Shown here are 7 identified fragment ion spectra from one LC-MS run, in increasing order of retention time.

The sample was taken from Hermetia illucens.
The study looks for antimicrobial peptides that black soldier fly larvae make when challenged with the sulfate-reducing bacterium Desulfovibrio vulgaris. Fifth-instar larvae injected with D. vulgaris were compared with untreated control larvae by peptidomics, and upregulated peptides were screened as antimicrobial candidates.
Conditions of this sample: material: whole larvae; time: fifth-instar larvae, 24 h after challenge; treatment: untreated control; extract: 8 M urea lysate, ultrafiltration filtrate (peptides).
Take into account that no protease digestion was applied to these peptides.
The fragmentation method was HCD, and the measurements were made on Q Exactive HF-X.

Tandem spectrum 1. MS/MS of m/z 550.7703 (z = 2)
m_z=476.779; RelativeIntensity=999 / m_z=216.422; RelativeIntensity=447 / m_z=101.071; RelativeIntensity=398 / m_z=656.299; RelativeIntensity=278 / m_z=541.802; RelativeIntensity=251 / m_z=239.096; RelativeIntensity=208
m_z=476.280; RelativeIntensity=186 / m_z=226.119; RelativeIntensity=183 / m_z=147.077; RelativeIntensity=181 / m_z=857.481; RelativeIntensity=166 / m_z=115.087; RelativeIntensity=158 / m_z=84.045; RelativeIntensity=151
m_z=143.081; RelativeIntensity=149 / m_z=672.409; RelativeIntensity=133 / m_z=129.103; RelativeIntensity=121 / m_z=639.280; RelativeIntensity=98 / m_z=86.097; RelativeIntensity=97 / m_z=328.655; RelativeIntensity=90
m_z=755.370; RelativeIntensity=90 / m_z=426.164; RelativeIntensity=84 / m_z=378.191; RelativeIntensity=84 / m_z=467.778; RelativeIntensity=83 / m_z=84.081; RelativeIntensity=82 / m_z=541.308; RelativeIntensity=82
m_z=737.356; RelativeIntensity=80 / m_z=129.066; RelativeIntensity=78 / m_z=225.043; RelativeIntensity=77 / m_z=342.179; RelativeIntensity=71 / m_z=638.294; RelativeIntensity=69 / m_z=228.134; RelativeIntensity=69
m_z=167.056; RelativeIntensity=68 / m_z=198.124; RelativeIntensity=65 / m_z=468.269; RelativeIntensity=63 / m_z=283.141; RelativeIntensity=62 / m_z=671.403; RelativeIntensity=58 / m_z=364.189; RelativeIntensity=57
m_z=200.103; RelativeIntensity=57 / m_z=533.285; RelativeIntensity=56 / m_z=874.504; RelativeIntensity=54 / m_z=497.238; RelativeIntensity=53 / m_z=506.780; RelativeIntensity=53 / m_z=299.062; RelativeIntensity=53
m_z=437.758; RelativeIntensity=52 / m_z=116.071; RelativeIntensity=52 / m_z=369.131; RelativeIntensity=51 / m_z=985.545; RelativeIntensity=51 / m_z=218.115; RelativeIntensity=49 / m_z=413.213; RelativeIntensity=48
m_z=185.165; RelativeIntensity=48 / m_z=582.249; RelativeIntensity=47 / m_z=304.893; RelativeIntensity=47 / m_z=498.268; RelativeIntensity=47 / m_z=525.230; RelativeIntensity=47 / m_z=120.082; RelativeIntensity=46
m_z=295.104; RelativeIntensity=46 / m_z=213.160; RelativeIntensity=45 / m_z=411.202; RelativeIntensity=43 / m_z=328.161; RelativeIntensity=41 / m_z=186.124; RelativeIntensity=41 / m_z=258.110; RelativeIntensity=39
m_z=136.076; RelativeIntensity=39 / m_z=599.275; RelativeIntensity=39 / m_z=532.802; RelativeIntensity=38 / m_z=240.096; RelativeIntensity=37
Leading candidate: QEQGVGGVQAAG 0.99
Modified residues: none; Monoisotopic mass: 1099.5258 Da; Mass error: +0.2 ppm; Order taken from the database: Q1-E2, Q3-G6, A11-G12
What each peak is: 84.045 -> E-H2O immonium; 101.071 -> a1; 129.066 -> y2-H2O; 147.077 -> y2; 200.103 -> y3-H2O; 218.115 -> y3; 240.096 -> b2-H2O; 258.110 -> b2; 328.161 -> y4-H2O; 342.179 -> int(QGVG); 426.164 -> b4-NH3; 525.230 -> b5-NH3; 582.249 -> b6-NH3; 599.275 -> b6; 638.294 -> b7-H2O; 639.280 -> b7-NH3; 656.299 -> b7; 737.356 -> b8-H2O; 755.370 -> b8

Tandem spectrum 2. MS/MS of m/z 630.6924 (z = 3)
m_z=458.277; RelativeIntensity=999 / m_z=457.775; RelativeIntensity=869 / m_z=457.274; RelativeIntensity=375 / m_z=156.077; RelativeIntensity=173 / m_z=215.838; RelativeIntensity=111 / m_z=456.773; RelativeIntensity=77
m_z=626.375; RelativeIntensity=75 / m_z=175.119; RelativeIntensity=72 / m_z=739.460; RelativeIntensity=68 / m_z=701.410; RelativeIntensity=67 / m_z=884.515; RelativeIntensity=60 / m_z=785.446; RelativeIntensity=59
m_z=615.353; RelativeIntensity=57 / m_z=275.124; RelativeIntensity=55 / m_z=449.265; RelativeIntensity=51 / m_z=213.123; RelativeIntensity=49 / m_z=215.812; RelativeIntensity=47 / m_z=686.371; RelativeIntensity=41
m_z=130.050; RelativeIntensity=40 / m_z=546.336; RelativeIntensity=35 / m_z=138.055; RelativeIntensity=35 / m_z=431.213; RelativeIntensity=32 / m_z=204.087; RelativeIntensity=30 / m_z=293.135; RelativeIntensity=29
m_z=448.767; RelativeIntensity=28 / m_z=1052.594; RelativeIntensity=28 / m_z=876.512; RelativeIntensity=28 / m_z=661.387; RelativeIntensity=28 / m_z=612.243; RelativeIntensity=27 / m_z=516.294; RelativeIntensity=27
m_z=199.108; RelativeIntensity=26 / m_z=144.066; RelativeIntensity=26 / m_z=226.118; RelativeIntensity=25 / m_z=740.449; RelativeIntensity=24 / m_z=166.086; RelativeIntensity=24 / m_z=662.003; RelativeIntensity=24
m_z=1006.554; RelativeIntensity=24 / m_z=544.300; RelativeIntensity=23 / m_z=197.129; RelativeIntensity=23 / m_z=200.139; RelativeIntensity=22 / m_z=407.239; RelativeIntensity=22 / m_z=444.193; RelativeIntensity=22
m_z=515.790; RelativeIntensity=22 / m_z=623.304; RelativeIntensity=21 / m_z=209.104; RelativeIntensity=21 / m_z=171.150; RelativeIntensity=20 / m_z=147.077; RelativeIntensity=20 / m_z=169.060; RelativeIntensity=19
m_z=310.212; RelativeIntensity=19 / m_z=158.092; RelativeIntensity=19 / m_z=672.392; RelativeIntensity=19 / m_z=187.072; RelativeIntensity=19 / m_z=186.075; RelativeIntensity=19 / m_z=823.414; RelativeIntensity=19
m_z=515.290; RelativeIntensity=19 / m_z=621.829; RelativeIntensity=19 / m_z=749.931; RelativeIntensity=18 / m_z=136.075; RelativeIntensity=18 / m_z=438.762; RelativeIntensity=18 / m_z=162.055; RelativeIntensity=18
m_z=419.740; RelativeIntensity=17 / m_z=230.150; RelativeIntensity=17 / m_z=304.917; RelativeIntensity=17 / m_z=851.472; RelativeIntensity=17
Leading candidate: VVAHHAAVVPAHPVLVHH 0.90
Modified residues: none; Monoisotopic mass: 1889.0537 Da; Mass error: +0.9 ppm; Order taken from the database: V1-H4, P10-A11, P13-L15
What each peak is: 156.077 -> y1; 171.150 -> a2; 275.124 -> y2-H2O; 293.135 -> y2; 407.239 -> b4; 419.740 -> y7++; 544.300 -> b5; 686.371 -> b7; 701.410 -> y6; 749.931 -> b15++; 785.446 -> b8; 884.515 -> b9; 1006.554 -> y9; 1052.594 -> b11

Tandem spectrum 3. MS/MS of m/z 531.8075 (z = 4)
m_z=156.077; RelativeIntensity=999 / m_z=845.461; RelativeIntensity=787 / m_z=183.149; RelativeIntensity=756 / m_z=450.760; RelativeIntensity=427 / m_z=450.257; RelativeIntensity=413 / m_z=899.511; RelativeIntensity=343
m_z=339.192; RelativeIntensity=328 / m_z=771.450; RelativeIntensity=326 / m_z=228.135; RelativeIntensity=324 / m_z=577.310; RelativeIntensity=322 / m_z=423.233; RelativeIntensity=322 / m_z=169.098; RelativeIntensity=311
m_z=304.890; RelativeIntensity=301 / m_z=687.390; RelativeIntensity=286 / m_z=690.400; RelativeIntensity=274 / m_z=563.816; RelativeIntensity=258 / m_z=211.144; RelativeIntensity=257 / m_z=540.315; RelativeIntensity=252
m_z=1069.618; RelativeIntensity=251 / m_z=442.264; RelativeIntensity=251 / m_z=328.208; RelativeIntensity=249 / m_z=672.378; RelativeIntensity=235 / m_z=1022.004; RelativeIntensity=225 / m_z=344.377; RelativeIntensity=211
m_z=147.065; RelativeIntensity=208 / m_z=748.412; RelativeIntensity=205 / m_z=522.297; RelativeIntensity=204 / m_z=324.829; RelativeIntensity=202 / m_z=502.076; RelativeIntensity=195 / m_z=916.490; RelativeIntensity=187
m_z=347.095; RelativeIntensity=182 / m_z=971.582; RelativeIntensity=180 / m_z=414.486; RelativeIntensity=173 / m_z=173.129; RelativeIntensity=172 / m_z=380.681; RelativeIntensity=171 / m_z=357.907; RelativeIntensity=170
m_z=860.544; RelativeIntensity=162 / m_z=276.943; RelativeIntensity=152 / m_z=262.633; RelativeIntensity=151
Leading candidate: LPPPGHIGLVQVAPAHGTLLH 0.90
Modified residues: none; Monoisotopic mass: 2123.2004 Da; Mass error: +0.2 ppm; Order taken from the database: L1-P2, P3-V12, G17-L20
What each peak is: 156.077 -> y1; 183.149 -> a2; 211.144 -> b2; 339.192 -> y6++; 423.233 -> y8++; 522.297 -> y5-H2O; 540.315 -> y5; 577.310 -> int(PAHGTL); 748.412 -> y7; 845.461 -> y8; 916.490 -> y9

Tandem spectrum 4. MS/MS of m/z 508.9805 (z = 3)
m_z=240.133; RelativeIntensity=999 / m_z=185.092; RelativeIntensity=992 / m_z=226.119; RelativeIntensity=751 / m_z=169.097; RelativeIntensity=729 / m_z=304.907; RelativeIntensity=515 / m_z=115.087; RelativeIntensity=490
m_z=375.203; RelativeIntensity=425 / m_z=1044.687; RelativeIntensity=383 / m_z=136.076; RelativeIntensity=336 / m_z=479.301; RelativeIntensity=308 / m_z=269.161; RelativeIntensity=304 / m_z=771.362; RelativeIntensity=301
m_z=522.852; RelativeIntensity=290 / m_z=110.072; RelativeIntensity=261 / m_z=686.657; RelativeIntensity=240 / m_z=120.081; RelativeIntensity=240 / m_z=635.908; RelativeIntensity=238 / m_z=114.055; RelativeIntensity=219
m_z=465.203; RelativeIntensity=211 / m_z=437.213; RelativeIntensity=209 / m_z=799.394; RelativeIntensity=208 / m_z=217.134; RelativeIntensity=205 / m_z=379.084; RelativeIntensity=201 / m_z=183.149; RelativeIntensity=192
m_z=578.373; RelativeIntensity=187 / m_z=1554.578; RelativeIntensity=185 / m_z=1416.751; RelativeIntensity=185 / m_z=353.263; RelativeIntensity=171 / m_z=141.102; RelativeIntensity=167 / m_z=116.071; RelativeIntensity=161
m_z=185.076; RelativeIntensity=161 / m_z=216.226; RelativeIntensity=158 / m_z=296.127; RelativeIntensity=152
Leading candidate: [Acetyl]-AAAPQPLKKVPIHL 0.90
Modified residues: acetylation on the N-terminus; Monoisotopic mass: 1523.9188 Da; Mass error: +0.6 ppm; Order taken from the database: A3-Q5, P6-K9, P11-I12, H13-L14
What each peak is: 110.072 -> H immonium; 114.055 -> b1; 185.092 -> b2; 240.133 -> int(AAP); 269.161 -> y2; 479.301 -> y4; 522.852 -> y9++; 578.373 -> y5; 1044.687 -> y9

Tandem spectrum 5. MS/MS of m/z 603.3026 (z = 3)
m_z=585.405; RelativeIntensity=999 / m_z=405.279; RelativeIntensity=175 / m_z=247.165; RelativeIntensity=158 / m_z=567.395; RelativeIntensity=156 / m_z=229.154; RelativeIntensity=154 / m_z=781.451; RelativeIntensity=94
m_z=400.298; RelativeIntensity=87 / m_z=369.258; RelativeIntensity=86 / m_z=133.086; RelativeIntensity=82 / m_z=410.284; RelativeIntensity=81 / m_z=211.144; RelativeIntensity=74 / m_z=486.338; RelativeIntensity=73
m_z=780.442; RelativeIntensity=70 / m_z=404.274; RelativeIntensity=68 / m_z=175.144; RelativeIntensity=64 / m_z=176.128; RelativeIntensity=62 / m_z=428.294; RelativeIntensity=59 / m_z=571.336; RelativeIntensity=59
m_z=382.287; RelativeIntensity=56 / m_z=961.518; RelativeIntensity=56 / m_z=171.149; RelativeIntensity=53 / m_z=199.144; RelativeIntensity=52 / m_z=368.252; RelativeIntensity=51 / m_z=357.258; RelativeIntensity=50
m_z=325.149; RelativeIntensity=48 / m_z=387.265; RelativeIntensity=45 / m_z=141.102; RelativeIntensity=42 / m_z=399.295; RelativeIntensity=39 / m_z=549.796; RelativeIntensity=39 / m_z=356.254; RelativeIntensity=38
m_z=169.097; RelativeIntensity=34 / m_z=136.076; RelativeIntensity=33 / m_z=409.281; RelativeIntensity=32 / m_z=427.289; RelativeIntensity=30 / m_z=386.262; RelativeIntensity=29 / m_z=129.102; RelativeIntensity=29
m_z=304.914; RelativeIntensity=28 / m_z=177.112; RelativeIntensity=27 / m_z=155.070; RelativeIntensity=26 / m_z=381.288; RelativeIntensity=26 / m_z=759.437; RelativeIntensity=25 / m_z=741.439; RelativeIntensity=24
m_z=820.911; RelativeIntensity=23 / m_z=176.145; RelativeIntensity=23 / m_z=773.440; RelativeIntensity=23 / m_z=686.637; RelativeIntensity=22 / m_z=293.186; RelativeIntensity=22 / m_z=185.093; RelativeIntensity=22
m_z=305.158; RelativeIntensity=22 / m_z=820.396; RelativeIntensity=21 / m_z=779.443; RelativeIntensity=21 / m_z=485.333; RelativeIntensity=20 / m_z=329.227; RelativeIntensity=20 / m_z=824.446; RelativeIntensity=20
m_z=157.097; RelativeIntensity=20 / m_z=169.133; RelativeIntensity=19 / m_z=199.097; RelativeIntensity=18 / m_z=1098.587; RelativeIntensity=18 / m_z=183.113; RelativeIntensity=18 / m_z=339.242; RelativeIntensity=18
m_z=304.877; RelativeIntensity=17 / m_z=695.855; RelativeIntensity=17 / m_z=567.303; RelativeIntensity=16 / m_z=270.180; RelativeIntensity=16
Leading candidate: APSYGYAHGYGIPIWR 0.90
Modified residues: none; Monoisotopic mass: 1806.8842 Da; Mass error: +1.0 ppm; Order taken from the database: A1-P2, S3-A7, G9-Y10, G11-I12, P13-R16
What each peak is: 136.076 -> Y immonium; 141.102 -> a2; 169.097 -> b2; 549.796 -> y9++; 571.336 -> y4; 741.439 -> y6; 820.396 -> y14++; 961.518 -> y8; 1098.587 -> y9

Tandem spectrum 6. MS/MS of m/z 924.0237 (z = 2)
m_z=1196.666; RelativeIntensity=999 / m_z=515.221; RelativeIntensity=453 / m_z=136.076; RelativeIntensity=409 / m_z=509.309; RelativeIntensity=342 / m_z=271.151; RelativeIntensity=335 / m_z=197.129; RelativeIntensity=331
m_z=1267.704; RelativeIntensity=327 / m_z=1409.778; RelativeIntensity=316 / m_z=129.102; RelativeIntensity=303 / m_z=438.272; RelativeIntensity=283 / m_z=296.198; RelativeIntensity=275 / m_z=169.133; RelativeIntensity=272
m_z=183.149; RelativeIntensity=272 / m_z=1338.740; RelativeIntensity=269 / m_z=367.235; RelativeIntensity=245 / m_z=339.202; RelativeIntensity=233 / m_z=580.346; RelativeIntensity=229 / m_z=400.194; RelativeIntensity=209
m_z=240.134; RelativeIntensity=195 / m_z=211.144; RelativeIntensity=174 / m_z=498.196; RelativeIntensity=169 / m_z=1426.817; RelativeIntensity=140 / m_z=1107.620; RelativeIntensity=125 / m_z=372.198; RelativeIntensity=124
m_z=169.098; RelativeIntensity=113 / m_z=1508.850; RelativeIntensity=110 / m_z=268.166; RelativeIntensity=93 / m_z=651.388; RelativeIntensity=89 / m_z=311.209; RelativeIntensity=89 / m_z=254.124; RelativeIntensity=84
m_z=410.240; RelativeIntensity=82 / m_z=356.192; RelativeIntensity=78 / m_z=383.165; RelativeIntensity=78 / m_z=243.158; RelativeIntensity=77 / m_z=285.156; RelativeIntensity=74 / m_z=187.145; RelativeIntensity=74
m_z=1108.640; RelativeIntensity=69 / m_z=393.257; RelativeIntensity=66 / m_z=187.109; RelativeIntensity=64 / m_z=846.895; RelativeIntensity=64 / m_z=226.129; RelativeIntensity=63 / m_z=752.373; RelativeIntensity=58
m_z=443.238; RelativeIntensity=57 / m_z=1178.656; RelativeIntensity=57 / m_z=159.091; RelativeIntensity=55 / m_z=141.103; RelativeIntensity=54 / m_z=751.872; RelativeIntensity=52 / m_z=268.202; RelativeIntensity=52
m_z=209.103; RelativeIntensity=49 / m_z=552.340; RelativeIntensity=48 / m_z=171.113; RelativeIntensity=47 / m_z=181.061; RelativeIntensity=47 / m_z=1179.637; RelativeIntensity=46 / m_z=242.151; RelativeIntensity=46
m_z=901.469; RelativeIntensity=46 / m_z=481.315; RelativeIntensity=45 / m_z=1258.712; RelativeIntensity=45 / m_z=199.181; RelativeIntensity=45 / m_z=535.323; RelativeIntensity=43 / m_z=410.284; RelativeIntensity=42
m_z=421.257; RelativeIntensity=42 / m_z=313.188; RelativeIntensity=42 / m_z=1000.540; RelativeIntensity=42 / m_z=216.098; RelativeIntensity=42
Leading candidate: AAPVVAAAPVVAARAEVVDA 0.90
Modified residues: none; Monoisotopic mass: 1846.0312 Da; Mass error: +0.9 ppm; Order taken from the database: A1-P3, P9-V10, A12-A20
What each peak is: 240.134 -> b3; 242.151 -> int(VAA); 268.166 -> int(APV); 296.198 -> int(PVV); 311.209 -> a4; 313.188 -> int(VAAA); 339.202 -> b4; 367.235 -> int(APVV); 438.272 -> b5; 481.315 -> a6; 509.309 -> b6; 580.346 -> b7; 651.388 -> b8; 901.469 -> y9; 1000.540 -> y10; 1178.656 -> y12-H2O; 1179.637 -> y12-NH3; 1196.666 -> y12; 1267.704 -> y13; 1338.740 -> y14; 1409.778 -> y15; 1426.817 -> b16-H2O; 1508.850 -> y16

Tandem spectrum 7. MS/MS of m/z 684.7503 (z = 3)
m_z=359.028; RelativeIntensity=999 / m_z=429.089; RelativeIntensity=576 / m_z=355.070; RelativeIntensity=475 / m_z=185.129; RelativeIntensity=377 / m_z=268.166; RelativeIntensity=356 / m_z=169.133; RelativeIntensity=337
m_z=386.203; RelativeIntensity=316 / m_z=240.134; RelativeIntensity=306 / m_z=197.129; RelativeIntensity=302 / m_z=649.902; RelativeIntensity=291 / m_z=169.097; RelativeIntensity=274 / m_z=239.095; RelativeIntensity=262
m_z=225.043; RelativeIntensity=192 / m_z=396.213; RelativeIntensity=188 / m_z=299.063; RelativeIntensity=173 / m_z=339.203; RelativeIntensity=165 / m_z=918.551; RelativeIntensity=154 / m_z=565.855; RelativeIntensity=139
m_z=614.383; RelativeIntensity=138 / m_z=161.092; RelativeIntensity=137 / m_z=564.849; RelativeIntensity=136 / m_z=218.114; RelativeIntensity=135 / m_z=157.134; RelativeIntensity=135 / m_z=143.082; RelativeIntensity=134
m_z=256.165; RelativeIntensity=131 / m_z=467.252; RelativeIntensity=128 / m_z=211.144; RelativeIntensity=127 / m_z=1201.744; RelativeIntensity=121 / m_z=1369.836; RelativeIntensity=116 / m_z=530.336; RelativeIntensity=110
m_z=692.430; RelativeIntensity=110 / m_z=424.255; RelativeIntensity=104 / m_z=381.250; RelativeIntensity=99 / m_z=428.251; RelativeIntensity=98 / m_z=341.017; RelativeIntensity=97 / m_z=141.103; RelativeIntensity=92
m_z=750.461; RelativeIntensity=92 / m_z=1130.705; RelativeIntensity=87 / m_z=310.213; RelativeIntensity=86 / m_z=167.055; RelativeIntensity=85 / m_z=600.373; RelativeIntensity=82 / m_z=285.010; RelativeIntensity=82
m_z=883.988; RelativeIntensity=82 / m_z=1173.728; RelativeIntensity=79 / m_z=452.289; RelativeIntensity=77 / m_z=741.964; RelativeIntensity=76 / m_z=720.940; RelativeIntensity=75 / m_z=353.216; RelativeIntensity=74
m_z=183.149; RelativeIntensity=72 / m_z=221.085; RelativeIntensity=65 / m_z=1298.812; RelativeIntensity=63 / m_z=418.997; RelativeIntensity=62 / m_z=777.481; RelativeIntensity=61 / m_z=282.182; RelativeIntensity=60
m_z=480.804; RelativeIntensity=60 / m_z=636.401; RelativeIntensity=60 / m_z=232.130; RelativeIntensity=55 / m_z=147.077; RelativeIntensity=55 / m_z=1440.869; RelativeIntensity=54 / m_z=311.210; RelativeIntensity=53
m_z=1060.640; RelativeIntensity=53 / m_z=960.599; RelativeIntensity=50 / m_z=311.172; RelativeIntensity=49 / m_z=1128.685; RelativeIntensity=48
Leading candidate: LAAPAPIVAARAAPLVAAPVAAA 0.90
Modified residues: none; Monoisotopic mass: 2051.2255 Da; Mass error: +1.7 ppm; Order taken from the database: L1-A2, P6-A13, P14-L15, P19-V20
What each peak is: 143.082 -> y2-H2O; 157.134 -> a2; 161.092 -> y2; 185.129 -> b2; 232.130 -> y3; 256.165 -> b3; 353.216 -> b4; 424.255 -> b5; 428.251 -> y5; 692.430 -> b15++; 741.964 -> b16++; 777.481 -> b17++; 1173.728 -> b13